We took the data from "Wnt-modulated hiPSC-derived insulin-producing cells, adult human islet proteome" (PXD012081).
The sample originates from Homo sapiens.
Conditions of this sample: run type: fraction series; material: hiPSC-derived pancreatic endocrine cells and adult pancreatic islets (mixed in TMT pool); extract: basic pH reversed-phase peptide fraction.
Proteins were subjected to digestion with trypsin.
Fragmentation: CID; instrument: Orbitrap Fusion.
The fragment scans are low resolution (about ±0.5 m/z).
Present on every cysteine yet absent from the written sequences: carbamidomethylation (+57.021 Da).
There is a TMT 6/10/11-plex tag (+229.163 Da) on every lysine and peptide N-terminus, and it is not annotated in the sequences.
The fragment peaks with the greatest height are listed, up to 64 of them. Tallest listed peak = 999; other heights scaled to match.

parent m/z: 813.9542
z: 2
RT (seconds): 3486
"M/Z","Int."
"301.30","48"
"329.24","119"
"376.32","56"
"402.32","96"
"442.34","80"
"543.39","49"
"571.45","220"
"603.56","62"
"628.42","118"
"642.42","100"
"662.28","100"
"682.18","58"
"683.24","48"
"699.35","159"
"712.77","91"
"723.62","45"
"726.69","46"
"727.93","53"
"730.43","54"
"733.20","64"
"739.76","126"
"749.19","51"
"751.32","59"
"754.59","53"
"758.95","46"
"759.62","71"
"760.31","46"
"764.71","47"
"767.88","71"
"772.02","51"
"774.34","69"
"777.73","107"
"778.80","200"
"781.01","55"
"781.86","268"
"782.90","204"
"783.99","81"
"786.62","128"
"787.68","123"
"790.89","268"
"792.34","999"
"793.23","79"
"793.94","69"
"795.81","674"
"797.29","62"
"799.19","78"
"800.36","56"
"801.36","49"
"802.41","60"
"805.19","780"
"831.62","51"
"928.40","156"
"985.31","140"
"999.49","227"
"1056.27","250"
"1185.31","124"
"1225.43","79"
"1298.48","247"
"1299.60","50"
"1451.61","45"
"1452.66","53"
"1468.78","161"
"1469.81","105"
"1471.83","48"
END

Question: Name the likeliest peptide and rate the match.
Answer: VLEAGTQAPEGVAR [0.99]

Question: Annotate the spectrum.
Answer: a1 = 301.30, b1 = 329.24, y4 = 402.32, b2 = 442.34, a3 = 543.39, b3 = 571.45, y6 = 628.42, b4 = 642.42, b5 or y7 = 699.35, precursor-H2O(2+) = 805.19, y9 or b7 = 928.40, y10 = 985.31, b8 = 999.49, y11 = 1056.27, y12 = 1185.31, b10 = 1225.43, y13 = 1298.48, y13 13C = 1299.60, b13 = 1452.66

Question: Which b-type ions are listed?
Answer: b1, b2, b3, b4, b8, b10 and b13.

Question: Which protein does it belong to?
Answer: CDK5 regulatory subunit-associated protein 3 (CDK5RAP3, Q96JB5), residues 323 to 336.

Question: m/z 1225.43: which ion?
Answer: Assignment for m/z 1225.43: b10, i.e. the first 10 residues (VLEAGTQAPE), charge 1+.